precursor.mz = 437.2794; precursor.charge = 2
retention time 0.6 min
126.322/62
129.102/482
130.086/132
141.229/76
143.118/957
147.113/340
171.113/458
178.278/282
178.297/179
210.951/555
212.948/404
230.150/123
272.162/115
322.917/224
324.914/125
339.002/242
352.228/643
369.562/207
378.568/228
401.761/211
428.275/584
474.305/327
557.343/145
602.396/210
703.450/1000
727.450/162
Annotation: y1 147.113; y4 474.305; y5 602.396; y6 703.450; y6^2 352.228; y7^2 401.761; b2 171.113; b3 272.162; b7 727.450; y1-H2O 129.102; y1-NH3 130.086; a2 143.118; precursor-H2O^2 428.275; internal TK 230.150
Candidate sequences: {"AVTKAQKK": "99%"}
Molecular formula: C38H72N12O11; Neutral mass: 872.544 Da; Residues the ladder does not order: A5-K7

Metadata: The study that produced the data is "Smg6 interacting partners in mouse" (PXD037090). Species sampled: Mus musculus. The peptides result from digestion with trypsin. Which instrument and fragmentation? LTQ Orbitrap Elite and HCD.